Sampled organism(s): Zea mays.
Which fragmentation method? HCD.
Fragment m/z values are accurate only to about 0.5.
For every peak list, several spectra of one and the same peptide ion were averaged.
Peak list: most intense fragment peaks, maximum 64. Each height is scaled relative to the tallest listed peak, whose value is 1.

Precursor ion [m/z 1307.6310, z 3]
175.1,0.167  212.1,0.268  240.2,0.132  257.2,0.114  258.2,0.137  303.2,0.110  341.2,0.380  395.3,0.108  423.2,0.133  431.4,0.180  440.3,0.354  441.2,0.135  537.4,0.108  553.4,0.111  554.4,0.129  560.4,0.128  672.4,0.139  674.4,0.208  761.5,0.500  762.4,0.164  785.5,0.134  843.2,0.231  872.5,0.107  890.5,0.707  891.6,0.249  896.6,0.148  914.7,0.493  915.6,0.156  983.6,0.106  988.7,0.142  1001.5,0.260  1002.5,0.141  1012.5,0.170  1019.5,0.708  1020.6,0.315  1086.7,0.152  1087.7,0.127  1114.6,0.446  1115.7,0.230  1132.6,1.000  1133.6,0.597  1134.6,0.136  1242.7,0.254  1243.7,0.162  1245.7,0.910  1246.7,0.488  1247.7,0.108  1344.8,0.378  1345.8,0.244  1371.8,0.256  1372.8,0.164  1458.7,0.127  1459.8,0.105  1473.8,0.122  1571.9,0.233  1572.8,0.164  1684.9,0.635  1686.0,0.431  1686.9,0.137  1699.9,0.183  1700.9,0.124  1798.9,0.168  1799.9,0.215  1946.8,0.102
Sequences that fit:
1) ETLDGRIESIQESLQQFFN[Deamidated]PNEVILEESNEQQR, probability 35%
2) ETLDGRIESIQESLQQFFNPN[Deamidated]EVILEESNEQQR, probability 30%
3) ETLDGRIESIQESLQ[Deamidated]QFFNPNEVILEESNEQQR, probability 15%
4) ETLDGRIESIQ[Deamidated]ESLQQFFNPNEVILEESNEQQR, probability 10%
Protein: ATP synthase protein MI25 (P09004); Residues: 59-91; Organism: Zea mays
Annotation under the best match: 1132.6 is y9+; 1245.7 is y10+; 1019.5 is y8+; 890.5 is y7+; 1684.9 is y14+; 1133.6 is y9+ isotope; 761.5 is y6+; 914.7 is b16++; 1246.7 is y10+ isotope; 1114.6 is b10+; 1686.0 is y14+ isotope; 1344.8 is y11+; 1020.6 is y8+ isotope; 1001.5 is b9+; 1371.8 is b12+; 1242.7 is b11+; 891.6 is y7+ isotope; 1345.8 is y11+ isotope; 1571.9 is b14+ or b27-H2O++; 843.2 is y14++; 1115.7 is b10+ isotope; 1799.9 is y15+; 674.4 is y5+; 1699.9 is b15+; 431.4 is y3+; 175.1 is y1+; 1372.8 is b12+ isotope; 762.4 is y6+ isotope; 1243.7 is b11+ isotope; 1086.7 is a10+; 896.6 is b8-H2O+; 672.4 is b6+; 785.5 is b7+; 560.4 is y4+; 1458.7 is b13+; 1700.9 is b15+ isotope; 1473.8 is y12+; 303.2 is y2+; 872.5 is y7-H2O+; 983.6 is b9-H2O+; 1459.8 is b13+ isotope